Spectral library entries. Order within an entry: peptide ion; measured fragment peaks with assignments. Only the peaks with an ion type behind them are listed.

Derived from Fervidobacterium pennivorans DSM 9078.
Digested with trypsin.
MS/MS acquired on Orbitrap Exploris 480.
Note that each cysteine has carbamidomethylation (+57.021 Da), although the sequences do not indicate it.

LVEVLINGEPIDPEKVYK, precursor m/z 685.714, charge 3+
129.10/810 y1-18
130.09/366 y1-17
136.08/490 Y immonium
147.11/861 y1
172.07/906 NG internal
183.15/1049 PI-28 internal
185.16/10000 a2
199.18/1025 LI-28 internal
201.12/1566 VE-28 internal
211.14/341 PI internal
213.16/5420 b2
227.17/751 LI internal
228.13/648 IN internal
229.12/3311 VE internal
285.16/396 ING internal
301.11/1353 NGE internal
310.17/1011 y2
324.19/522 b3-18
326.17/1027 PID internal
328.19/494 VEV internal
342.20/4368 b3
355.20/668 PEK internal
413.27/369 a4
414.20/730 INGE internal
441.27/1028 b4
454.26/833 PEKV internal
455.29/679 EVLI internal
537.33/600 y4
544.80/1520 y9^2+
554.35/353 b5
680.36/696 PIDPEK internal
694.85/497 y12^2+
695.35/575 y12^2+ M+1
751.39/865 y13^2+
763.43/5054 y6
878.45/1672 y7
921.99/333 y16^2+
991.54/526 y8
1088.59/6782 y9
1217.63/360 y10
1274.66/1238 y11
1371.67/390 y12-17
1388.71/1694 y12
1501.79/388 y13
Estimated confidence: 99%

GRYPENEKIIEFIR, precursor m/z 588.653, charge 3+
120.08/1153 F immonium
136.08/1854 Y immonium
158.09/457 y1-17
175.12/2695 y1
197.10/1032 b2-17
199.18/724 II-28 internal
214.13/1140 b2
215.14/500 IE-28 internal
227.18/331 II internal
243.13/699 IE internal
271.18/513 y2-17
288.20/321 y2
341.15/329 PEN internal
349.20/361 a3
377.19/1568 b3
390.20/386 IEF internal
415.18/301 b7-17^2+
418.25/430 y3-17
435.27/1886 y3
459.79/344 y7^2+
479.22/549 b8-17^2+
487.74/305 b8^2+
535.27/1136 b9-18^2+
544.28/2351 b9^2+
564.31/4021 y4
575.29/692 a5
582.98/377 parent-17^3+
603.29/2420 b5
677.40/10000 y5
689.34/396 a6
694.38/393 y11^2+
700.30/463 b6-17
717.33/3057 b6
790.48/8171 y6
818.38/2856 a7
829.35/1095 b7-17
846.37/5896 b7
918.58/1542 y7
957.44/321 b8-17
974.47/2265 b8
1047.62/291 y8
Estimated confidence: 99%

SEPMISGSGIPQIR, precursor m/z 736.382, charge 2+
175.12/1172 y1
189.09/674 a2
202.08/768 GSG internal
217.08/1054 b2
314.13/973 b3
342.18/1466 PMI internal
429.22/651 PMIS internal
445.17/702 b4
496.29/693 y4-17
513.31/3179 y4
628.35/1304 y12^2+
683.42/1110 y6
827.47/3509 y8
914.50/10000 y9
1027.59/4441 y10
1158.63/1185 y11
1255.68/1175 y12
Estimated confidence: 99%